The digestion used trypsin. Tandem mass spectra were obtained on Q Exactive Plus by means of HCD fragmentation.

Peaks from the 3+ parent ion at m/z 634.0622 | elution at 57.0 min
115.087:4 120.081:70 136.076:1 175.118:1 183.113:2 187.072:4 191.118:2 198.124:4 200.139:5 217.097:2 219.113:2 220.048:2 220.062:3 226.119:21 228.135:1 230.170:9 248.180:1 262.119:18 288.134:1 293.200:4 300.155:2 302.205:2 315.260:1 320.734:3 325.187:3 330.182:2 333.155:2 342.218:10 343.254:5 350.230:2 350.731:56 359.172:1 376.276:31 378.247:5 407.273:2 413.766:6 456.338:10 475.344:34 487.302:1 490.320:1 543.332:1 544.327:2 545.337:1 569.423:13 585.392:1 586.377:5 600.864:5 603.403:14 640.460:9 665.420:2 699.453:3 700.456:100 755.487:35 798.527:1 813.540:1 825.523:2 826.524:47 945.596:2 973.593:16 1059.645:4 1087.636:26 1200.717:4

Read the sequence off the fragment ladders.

In neutral form, the 3+ precursor at m/z 634.0622 has a mass of 1899.165 Da.

The y-ion series, read from the C-terminus, with a start of 19.018 (water plus a proton):
y1 376.276: +357.258 = K(+229.16)
y2 475.344: +99.068 = V
y3 603.403: +128.059 = Q
y4 700.456: +97.053 = P
y5 813.540: +113.084 = L/I
Step from the final y ion to the whole peptide (MH+): 1086.63 = an unread stretch

From the N-terminus, the b series, with one proton (1.007) as its origin:
b1 343.254: +342.247 = L/I with the terminal +229.16
b2 456.338: +113.084 = L/I
b3 569.423: +113.085 = L/I
b4 640.460: +71.037 = A
b5 755.487: +115.027 = D
b6 826.524: +71.037 = A
b7 973.593: +147.069 = F
b8 1087.636: +114.043 = N
b9 1200.717: +113.081 = L/I

Peptide: [TMT6plex]-LILADAFNIPQVK[TMT6plex] | calculated mass: 1899.160 Da. Telling L from I takes more than these masses.

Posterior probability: 99%
Peak identities: 120.081 F immonium, 187.072 int(AD), 191.118 int(AF-28), 198.124 int(PQ-28), 200.139 int(NI-28), 219.113 int(AF), 226.119 int(PQ), 228.135 int(NI), 230.170 cleaved tag, 262.119 int(FN), 300.155 int(LAD), 302.205 y3^2+, 315.260 a1, 325.187 int(NIP), 333.155 int(AFN), 342.218 y4-17^2+, 343.254 b1, 350.731 y4^2+, 376.276 y1, 407.273 y5^2+, 456.338 b2, 475.344 y2, 569.423 b3, 585.392 y3-18, 586.377 y3-17, 603.403 y3, 640.460 b4, 700.456 y4, 755.487 b5, 798.527 a6, 813.540 y5, 826.524 b6, 945.596 a7, 973.593 b7, 1059.645 a8, 1087.636 b8, 1200.717 b9